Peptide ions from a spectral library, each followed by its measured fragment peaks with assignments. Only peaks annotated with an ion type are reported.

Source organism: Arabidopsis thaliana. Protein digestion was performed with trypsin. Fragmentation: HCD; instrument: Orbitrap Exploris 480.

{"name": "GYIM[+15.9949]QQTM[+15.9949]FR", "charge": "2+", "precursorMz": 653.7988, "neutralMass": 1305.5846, "peakList": [[120.080, 332, "F immonium"], [136.075, 1000, "Y immonium"], [158.091, 174, "y1-NH3"], [175.119, 835, "y1"], [193.096, 861, "a2"], [221.088, 599, "b2"], [334.173, 206, "b3"], [481.209, 187, "b4"], [506.271, 285, "y4-CH4SO"], [570.269, 369, "y4"], [634.327, 236, "y5-CH4SO"], [698.333, 413, "y5"], [762.391, 505, "y6-CH4SO"], [826.384, 603, "y6"], [909.414, 689, "y7-CH4SO"], [973.416, 486, "y7"], [1022.509, 247, "y8-CH4SO"]]}
P(correct): 0.99

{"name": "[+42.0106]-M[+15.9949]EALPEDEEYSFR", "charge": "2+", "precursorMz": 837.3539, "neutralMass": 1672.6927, "peakList": [[120.081, 85, "F immonium"], [136.075, 66, "Y immonium"], [162.057, 27, "a1"], [175.118, 119, "y1"], [190.053, 511, "b1"], [201.087, 58, "int EA"], [255.098, 61, "b2-CH4SO"], [319.095, 555, "b2"], [372.121, 31, "b3-H2O"], [390.133, 444, "b3"], [409.214, 32, "y3"], [572.281, 85, "y4"], [586.248, 79, "y9++"], [600.209, 31, "int PEDEE"], [701.319, 57, "y5"], [830.365, 104, "y6"], [945.390, 74, "y7"], [1074.433, 56, "y8"], [1154.473, 34, "y9-NH3"], [1171.491, 1000, "y9"], [1284.573, 106, "y10"], [1355.608, 36, "y11"], [1484.664, 36, "y12"]]}
P(correct): 0.99

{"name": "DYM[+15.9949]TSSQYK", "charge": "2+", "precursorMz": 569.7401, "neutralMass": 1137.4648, "peakList": [[129.102, 788, "y1-H2O"], [130.086, 233, "y1-NH3"], [136.076, 669, "Y immonium"], [147.113, 342, "y1"], [189.086, 133, "int TS"], [216.097, 105, "int SQ"], [251.103, 1000, "a2"], [279.097, 115, "b2"], [310.173, 159, "y2"], [362.135, 118, "b3-CH4SO"], [420.220, 82, "y3-H2O"], [426.128, 72, "b3"], [525.262, 210, "y4"], [612.296, 186, "y5"], [713.348, 475, "y6"], [796.382, 226, "y7-CH4SO"], [860.380, 118, "y7"]]}
P(correct): 0.99

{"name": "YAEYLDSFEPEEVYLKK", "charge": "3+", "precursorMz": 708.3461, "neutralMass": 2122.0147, "peakList": [[120.081, 679, "F immonium"], [129.102, 426, "y1-H2O"], [130.086, 147, "y1-NH3"], [136.076, 1000, "Y immonium"], [147.113, 274, "y1"], [173.092, 61, "int AE-CO"], [201.087, 63, "int AE"], [201.123, 104, "int LD-CO"], [207.113, 397, "a2"], [227.103, 70, "int EP"], [229.119, 77, "int LD"], [235.108, 299, "b2"], [265.119, 92, "int EY-CO"], [275.208, 53, "y2"], [293.114, 68, "int EY"], [332.124, 68, "int DSF-H2O"], [350.135, 55, "int DSF"], [356.146, 94, "int EPE"], [364.150, 181, "b3"], [392.183, 62, "int YLD"], [503.287, 122, "y8++"], [551.356, 71, "y4"], [618.282, 81, "int PEEVY"], [742.365, 59, "y12++"], [908.516, 68, "y7"], [1005.560, 418, "y8"], [1116.596, 52, "y9-H2O"], [1134.607, 67, "y9"], [1281.679, 61, "y10"], [1483.746, 91, "y12"]]}
P(correct): 0.99

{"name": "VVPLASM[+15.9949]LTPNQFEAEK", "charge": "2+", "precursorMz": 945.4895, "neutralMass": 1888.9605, "peakList": [[120.080, 208, "F immonium"], [129.102, 228, "y1-H2O"], [130.086, 153, "y1-NH3"], [147.113, 316, "y1"], [171.150, 280, "a2"], [183.149, 571, "int PL-CO"], [199.144, 161, "b2"], [211.144, 527, "int PL"], [235.075, 82, "int SM[+15.9949]"], [258.144, 171, "y2-H2O"], [276.153, 202, "y2"], [282.181, 458, "int PLA"], [296.196, 93, "b3"], [347.191, 154, "y3"], [369.214, 152, "int PLAS"], [381.248, 81, "int VPLA"], [419.194, 93, "int LASM[+15.9949]"], [476.230, 79, "y4"], [516.247, 81, "int PLASM[+15.9949]"], [616.268, 89, "int PNQFE"], [623.295, 133, "y5"], [687.310, 65, "int PNQFEA"], [734.325, 69, "y6-NH3"], [814.422, 123, "y15-CH4SO++"], [837.422, 59, "y15-H2O++"], [837.917, 97, "y15-NH3++"], [846.422, 461, "y15++"], [962.455, 1000, "y8"], [1063.501, 462, "y9"], [1176.589, 247, "y10"], [1259.623, 106, "y11-CH4SO"], [1323.619, 150, "y11"], [1346.658, 134, "y12-CH4SO"], [1410.660, 283, "y12"], [1417.698, 184, "y13-CH4SO"], [1481.692, 218, "y13"], [1691.802, 72, "y15"]]}
P(correct): 0.99